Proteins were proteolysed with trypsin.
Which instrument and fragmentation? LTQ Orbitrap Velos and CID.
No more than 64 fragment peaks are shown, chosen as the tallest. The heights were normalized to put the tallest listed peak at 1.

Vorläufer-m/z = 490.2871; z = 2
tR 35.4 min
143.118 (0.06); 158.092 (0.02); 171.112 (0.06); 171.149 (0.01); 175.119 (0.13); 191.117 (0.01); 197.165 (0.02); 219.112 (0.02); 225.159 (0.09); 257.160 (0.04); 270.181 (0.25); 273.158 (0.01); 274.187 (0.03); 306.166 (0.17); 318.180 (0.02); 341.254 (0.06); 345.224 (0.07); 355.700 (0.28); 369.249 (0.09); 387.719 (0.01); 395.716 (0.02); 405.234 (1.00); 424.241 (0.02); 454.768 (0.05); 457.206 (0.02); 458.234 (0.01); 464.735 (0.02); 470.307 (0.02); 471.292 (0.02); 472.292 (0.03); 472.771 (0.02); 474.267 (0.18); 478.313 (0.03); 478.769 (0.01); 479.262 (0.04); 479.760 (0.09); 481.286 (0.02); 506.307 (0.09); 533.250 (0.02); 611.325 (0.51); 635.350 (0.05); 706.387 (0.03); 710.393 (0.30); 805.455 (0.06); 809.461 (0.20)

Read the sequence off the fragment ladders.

Since the precursor at m/z 490.2871 has charge 2+, its neutral mass is 978.560 Da.

y ions in order from the C-terminus, measured from water plus a proton (19.018):
y1 175.119: +156.101 = R
y2 274.187: +99.068 = V
y3 345.224: +71.037 = A
y4 474.267: +129.043 = E
y5 611.325: +137.058 = H
y6 710.393: +99.068 = V
y7 809.461: +99.068 = V
Final y -> MH+: 170.11 = tentatively A + V, or G + L/I, order unknown

From a start of one proton (1.007), the b ions read from the N-terminal end:
b2 171.112: +170.105 = tentatively A + V, or G + L/I, order unknown
b3 270.181: +99.069 = V
b4 369.249: +99.068 = V
b5 506.307: +137.058 = H
b6 635.350: +129.043 = E
b7 706.387: +71.037 = A
b8 805.455: +99.068 = V
What remains between the final b ion and the whole peptide (MH+, less water)? 156.10 = R

Together the steps give [170.105 Da]VVHEAVR, with each open stretch written as its mass.

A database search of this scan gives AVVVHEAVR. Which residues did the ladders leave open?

170.105 = AV (calculated 170.106)
Whole peptide: calculated 978.561 Da, measured 978.560.

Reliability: 99%
What each peak is:
mz,ion
175.119,y1
274.187,y2
345.224,y3
474.267,y4
611.325,y5
306.166,y5++
710.393,y6
355.700,y6++
809.461,y7
405.234,y7++
454.768,y8++
171.112,b2
270.181,b3
369.249,b4
506.307,b5
635.350,b6
318.180,b6++
706.387,b7
805.455,b8
158.092,y1-NH3
257.160,y2-NH3
143.118,a2
341.254,a4
478.313,a5
481.286,precursor-H2O++